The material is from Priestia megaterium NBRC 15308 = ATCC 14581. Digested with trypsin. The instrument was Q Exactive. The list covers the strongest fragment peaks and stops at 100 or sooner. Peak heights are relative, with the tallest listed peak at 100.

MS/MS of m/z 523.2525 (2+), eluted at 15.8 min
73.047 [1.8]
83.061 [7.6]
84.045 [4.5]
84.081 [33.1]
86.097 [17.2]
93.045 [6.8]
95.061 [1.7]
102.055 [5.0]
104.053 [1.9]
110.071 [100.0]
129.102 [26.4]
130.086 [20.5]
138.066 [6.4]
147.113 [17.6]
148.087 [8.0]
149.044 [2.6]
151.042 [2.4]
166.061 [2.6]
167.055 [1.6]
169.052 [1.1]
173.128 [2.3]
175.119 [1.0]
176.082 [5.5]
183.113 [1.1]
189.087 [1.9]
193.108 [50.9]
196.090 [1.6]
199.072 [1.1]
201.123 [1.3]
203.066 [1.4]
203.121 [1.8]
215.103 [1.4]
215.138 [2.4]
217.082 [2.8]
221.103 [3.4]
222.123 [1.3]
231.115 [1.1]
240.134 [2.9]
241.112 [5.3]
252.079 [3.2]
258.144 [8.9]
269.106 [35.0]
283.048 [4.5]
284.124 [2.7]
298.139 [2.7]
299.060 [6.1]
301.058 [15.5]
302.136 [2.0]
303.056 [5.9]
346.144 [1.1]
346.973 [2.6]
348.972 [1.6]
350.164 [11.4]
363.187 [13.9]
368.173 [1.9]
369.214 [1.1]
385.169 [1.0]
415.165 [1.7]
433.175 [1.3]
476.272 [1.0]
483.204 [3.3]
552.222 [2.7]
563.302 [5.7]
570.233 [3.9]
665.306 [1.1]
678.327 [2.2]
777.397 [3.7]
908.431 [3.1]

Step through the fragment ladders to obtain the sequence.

In neutral form, the 2+ precursor at m/z 523.2525 has a mass of 1044.490 Da.

Stepping through the y ions from the C-terminus, beginning from water plus a proton (19.018):
y1 147.113: +128.095 = K
y3 363.187: +216.074 = a gap that fits C + L/I, or D + T, or E + S (order open)
y4 476.272: +113.085 = L/I
y5 563.302: +87.030 = S
y6 678.327: +115.025 = D
y7 777.397: +99.070 = V
y8 908.431: +131.034 = M
Last y ion to MH+: 137.07 = H

b ladder, read from the N-terminal end, beginning with a proton (1.007):
b2 269.106: +268.099 = a gap that fits H + M (order open)
b3 368.173: +99.067 = V
b4 483.204: +115.031 = D
b5 570.233: +87.029 = S

Combined: HMVDSL<216.074>K. These steps give only the mass of each gap. L stands for leucine or isoleucine, which have the same mass.

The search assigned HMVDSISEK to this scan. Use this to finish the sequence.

The gap of 216.074 is SE, calculated 216.075.
Peptide mass: 1044.491 Da (calculated).

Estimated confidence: 0.99
Annotated peaks: 84.045 = immonium E-H2O, 84.081 = immonium K-NH3, 86.097 = immonium L/I, 102.055 = immonium E, 104.053 = immonium M, 110.071 = immonium H, 129.102 = y(1)-H2O, 130.086 = y(1)-NH3, 147.113 = y(1), 173.128 = int. SI-CO, 183.113 = int. SI-H2O, 189.087 = int. SE-CO, 199.072 = int. SE-H2O, 201.123 = int. SI, 203.066 = int. DS, 203.121 = int. MV-CO, 215.103 = int. VD, 217.082 = int. SE, 231.115 = int. MV, 241.112 = a(2), 258.144 = y(2)-H2O, 269.106 = b(2), 284.124 = int. VDS-H2O, 302.136 = int. VDS, 346.144 = int. MVD, 350.164 = b(3)-H2O, 363.187 = y(3), 368.173 = b(3), 433.175 = int. MVDS, 476.272 = y(4), 483.204 = b(4), 552.222 = b(5)-H2O, 563.302 = y(5), 570.233 = b(5), 665.306 = b(6)-H2O, 678.327 = y(6), 777.397 = y(7), 908.431 = y(8)